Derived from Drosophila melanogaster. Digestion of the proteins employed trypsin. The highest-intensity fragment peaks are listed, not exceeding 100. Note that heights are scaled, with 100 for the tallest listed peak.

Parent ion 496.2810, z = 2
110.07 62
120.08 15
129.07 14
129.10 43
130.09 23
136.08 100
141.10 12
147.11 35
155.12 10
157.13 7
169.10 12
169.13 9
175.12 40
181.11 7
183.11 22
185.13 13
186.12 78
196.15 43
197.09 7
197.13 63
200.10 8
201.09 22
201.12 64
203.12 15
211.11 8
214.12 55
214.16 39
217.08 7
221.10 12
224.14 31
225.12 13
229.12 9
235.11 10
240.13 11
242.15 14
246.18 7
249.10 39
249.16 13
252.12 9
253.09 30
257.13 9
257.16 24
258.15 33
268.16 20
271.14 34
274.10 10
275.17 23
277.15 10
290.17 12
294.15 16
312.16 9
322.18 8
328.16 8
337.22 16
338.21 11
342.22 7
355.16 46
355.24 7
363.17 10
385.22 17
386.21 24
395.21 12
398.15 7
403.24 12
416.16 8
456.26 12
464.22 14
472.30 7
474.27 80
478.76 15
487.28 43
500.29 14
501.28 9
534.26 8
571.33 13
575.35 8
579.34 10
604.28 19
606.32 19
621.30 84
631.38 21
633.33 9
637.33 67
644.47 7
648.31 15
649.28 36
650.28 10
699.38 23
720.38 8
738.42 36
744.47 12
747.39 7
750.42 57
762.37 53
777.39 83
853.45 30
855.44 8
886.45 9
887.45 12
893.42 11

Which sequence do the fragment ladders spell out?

A neutral mass of 990.547 Da follows from the precursor at m/z 496.2810 with charge 2+.

y ions, from the C-terminus, starting at water plus a proton (19.018):
y1 147.11: +128.09 = K
y2 275.17: +128.06 = Q
y3 403.24: +128.07 = Q
y4 474.27: +71.03 = A
y5 637.33: +163.06 = Y
y6 750.42: +113.09 = L/I
Whole peptide (MH+) minus the last y ion: 241.13 = a gap that may be L/I + Q (this step gives no order)

The b-ion series, read from the N-terminus, with a start of 1.007 (one proton):
b2 242.15: +241.14 = a gap that may be L/I + Q (this step gives no order)
b3 355.24: +113.09 = L/I

Combined: {241.14}LYAQQK. These steps give only the mass of each gap. Any L could be I.

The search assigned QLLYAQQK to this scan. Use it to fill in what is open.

241.14 Da is QL, whose residues add up to 241.143.
The whole peptide comes to 990.550 Da, against 990.547 measured.

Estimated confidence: firm
What each peak is: 136.08: Imm-Y; 474.27: y4; 637.33: y5; 750.42: y6; 487.28: precursor-H2O++; 129.10: y1-H2O; 214.16: a2; 147.11: y1; 258.15: y2-NH3; 224.14: b2-H2O; 386.21: y3-NH3; 257.16: y2-H2O; 275.17: y2; 699.38: b6-H2O; 130.09: y1-NH3; 385.22: y3-H2O; 337.22: b3-H2O; 242.15: b2; 500.29: b4-H2O; 225.12: b2-NH3; 571.33: b5-H2O; 403.24: y3; 456.26: y4-H2O; 338.21: b3-NH3; 363.17: int YAQ; 501.28: b4-NH3; 328.16: int AQQ; 355.24: b3
Apparently also in the isolation window: NVGVPEGYR (2+), giving 175.12: y1; 214.12: b2; 271.14: b3; 395.21: y3; 621.30: y5; 720.38: y6; 777.39: y7